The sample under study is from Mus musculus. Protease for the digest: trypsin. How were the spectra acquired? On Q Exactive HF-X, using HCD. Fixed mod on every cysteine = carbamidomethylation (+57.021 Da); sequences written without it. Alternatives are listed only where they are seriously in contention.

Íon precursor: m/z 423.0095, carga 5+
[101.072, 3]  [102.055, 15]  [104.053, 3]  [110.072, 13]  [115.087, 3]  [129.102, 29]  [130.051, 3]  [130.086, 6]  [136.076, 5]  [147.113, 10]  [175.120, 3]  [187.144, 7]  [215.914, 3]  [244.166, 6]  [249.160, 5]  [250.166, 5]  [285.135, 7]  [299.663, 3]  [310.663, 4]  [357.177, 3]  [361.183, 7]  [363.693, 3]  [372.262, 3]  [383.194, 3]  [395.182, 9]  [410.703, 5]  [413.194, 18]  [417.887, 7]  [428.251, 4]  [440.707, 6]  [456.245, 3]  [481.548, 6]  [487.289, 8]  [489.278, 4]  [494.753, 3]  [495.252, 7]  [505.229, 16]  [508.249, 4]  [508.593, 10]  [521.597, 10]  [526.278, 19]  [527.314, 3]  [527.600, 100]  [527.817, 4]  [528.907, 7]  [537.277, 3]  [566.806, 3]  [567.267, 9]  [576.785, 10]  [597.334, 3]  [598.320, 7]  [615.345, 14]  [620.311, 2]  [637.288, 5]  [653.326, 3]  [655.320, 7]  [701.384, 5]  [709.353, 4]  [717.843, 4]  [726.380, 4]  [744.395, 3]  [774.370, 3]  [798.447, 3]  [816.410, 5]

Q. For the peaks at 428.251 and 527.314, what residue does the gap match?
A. Here the gap is 99.063, a match for valine (V) with its residue mass of 99.068.

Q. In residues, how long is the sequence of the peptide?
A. Length: 20 residues.

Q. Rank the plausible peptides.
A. VKAEVAAGDHPTDAEMKGER (prob. 0.99)

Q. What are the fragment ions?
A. immonium E (102.055), immonium M (104.053), immonium H (110.072), y1 (175.120), y5(2+) (310.663), y3 (361.183), y7(2+) (410.703), b4 (428.251), y13(3+) (481.548), y4 (489.278), y14(3+) (505.229), b5 (527.314), y15(3+) (528.907), y10(2+) (567.267)
Probably co-isolated: HFQLEQDKPK, charge 3, m/z 423.89; its peaks: y1 (147.113), y2 (244.166), b2 (285.135), y3 (372.262), b3 (413.194), y4 (487.289), b4 (526.278), y5 (615.345), b5 (655.320)